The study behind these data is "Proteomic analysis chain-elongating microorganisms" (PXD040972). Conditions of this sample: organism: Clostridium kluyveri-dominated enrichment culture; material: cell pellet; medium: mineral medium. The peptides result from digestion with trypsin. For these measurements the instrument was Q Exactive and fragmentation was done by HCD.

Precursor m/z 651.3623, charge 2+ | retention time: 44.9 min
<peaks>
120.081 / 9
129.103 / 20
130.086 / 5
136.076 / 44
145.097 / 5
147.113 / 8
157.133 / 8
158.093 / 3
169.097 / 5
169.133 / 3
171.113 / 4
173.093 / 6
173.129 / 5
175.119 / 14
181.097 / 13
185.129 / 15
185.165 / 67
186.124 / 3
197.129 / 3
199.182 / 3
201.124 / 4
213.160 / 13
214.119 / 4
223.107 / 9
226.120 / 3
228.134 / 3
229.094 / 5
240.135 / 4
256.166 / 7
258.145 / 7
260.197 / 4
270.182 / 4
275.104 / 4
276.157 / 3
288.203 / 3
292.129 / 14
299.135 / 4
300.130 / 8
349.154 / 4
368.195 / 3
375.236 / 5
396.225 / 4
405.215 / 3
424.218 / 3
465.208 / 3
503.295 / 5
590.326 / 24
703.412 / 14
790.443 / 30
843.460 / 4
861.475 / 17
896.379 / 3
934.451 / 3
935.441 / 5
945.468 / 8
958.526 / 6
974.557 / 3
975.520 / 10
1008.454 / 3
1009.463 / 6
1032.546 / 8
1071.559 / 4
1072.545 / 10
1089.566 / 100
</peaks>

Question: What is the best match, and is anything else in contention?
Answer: VIGGNASISQSIR
Probability correct: 99%
Other contenders: n/a

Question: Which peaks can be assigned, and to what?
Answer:
m/z 158.093: y1-NH3
m/z 171.113: int IG
m/z 173.129: int SI-CO
m/z 175.119: y1
m/z 185.165: a2
m/z 201.124: int SI
m/z 213.160: b2
m/z 228.134: int IGG
m/z 229.094: int GGN
m/z 270.182: b3
m/z 288.203: y2
m/z 300.130: int GGNA
m/z 375.236: y3
m/z 424.218: b5-NH3
m/z 503.295: y4
m/z 590.326: y5
m/z 703.412: y6
m/z 790.443: y7
m/z 861.475: y8
m/z 975.520: y9
m/z 1032.546: y10
m/z 1071.559: y11-H2O
m/z 1072.545: y11-NH3
m/z 1089.566: y11

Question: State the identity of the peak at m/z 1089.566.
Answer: Peak m/z 1089.566 -> y11: the last 11 residues (GGNASISQSIR), charge 1+.

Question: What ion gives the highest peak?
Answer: What appears at m/z 1089.566 is y11, namely the last 11 residues (GGNASISQSIR), charge 1+.

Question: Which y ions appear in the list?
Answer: y1, y2, y3, y4, y5, y6, y7, y8, y9, y10 and y11.

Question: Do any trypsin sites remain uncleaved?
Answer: No, none.